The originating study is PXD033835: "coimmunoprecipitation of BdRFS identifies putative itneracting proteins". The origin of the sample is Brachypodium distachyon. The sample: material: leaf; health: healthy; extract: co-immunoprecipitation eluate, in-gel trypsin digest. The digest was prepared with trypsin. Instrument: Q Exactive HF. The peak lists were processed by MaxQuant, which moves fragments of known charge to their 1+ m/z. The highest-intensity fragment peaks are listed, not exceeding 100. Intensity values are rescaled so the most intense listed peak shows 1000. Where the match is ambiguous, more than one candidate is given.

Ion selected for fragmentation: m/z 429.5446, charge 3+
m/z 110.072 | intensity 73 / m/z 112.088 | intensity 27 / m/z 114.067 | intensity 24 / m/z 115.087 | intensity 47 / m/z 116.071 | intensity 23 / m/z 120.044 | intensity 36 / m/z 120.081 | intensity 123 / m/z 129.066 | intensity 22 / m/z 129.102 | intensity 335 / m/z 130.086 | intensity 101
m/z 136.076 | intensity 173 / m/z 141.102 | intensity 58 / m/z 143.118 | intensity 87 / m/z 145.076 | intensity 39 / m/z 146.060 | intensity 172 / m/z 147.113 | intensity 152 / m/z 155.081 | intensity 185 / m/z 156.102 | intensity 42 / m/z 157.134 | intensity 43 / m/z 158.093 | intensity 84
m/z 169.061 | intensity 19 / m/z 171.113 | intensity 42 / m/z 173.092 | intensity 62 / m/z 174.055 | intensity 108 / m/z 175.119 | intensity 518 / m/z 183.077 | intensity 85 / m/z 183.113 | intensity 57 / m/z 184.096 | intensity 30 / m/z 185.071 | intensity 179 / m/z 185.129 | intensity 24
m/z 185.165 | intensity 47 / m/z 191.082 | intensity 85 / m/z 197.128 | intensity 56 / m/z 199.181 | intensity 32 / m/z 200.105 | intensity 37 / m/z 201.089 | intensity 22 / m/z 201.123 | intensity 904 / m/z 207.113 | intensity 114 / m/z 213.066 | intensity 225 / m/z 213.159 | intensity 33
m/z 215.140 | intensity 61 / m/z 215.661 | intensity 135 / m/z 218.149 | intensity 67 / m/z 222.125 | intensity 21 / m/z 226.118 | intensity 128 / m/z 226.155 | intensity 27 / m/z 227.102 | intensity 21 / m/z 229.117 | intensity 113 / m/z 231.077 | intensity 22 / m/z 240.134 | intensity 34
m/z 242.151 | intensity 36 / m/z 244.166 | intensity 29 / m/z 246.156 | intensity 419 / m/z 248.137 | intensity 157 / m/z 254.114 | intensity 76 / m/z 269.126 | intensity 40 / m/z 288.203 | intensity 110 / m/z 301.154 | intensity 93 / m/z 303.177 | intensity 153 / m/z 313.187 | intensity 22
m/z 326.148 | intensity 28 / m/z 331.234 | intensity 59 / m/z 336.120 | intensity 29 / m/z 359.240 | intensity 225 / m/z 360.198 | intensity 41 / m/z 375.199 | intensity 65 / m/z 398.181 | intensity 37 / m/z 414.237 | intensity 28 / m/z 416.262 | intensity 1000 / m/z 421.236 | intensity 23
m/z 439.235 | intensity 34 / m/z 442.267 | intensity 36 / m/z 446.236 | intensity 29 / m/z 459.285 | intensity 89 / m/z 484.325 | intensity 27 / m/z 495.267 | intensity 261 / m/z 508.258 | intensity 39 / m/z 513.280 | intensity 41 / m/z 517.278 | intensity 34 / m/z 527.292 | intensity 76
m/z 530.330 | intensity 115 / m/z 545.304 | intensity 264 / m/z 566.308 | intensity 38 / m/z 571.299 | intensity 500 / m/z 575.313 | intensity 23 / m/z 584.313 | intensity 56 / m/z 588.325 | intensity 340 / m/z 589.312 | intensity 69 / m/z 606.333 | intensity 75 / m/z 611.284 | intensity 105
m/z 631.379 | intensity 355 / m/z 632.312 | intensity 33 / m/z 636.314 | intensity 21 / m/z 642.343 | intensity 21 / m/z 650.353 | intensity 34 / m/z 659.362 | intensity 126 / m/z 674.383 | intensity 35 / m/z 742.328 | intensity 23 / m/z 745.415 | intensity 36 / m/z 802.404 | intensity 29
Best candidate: KFYDGMEIQR (almost certain, 99%)
Elemental formula: C57H87N15O17S | Theoretical neutral mass: 1285.6125 Da | Error: -0.4 ppm | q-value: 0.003 | From protein: peptidylprolyl isomerase (LOC100824311, I1I6Q4) | Position in protein: 267-276 | Organism: Brachypodium distachyon | Observed mass: 1285.612 Da | Order not shown by the fragments: K1-Y3, D4-G5
Labelled peaks: 175.119 (y1) | 303.177 (y2) | 416.262 (y3) | 545.304 (y4) | 439.235 (b3) | 611.284 (b5) | 742.328 (b6) | 158.093 (y1-NH3) | 527.292 (y4-H2O) | 336.120 (YDG internal) | 112.088 (imm. R-NH3) | 120.081 (imm. F) | 136.076 (imm. Y)